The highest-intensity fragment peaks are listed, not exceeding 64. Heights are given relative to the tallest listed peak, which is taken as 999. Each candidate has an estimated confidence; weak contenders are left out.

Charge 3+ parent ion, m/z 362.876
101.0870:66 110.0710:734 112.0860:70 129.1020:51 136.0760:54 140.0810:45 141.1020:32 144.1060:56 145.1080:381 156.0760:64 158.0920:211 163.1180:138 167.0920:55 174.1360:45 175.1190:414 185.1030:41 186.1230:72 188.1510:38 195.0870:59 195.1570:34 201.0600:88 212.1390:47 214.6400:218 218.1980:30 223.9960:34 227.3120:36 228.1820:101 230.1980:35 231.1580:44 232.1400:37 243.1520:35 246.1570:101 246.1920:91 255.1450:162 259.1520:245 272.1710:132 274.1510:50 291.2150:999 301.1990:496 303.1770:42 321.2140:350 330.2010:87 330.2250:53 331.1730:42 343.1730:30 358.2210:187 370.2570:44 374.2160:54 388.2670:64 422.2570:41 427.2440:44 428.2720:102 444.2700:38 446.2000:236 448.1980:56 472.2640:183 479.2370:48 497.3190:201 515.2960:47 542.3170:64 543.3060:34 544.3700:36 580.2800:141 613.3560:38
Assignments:
| m/z | ion |
|---|---|
| 112.0860 | imm(R-NH3) |
| 145.1080 | whole tag |
| 158.0920 | y1-NH3 |
| 175.1190 | y1 |
| 246.1570 | a1 |
| 255.1450 | y2-NH3 |
| 272.1710 | y2 |
| 274.1510 | b1 |
| 303.1770 | a2 |
| 321.2140 | y4^2+ |
| 331.1730 | b2 |
| 446.2000 | b3 |
| 544.3700 | y3 |
Candidate peptides:
1) [iTRAQ4plex]-EGDPK[iTRAQ4plex]PR [98%]
Chemical formula: C41[13C]6H79N13[15N]2O14; Bond coverage: 6 of 6; Neutral mass: 1085.606 Da

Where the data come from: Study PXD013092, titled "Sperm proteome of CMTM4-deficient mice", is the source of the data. The sample analysed here came from Mus musculus. The sample: material: sperm; itraq mix: Cmtm4 knockout and wild type. Digestion was done with trypsin. Instrument: Q Exactive.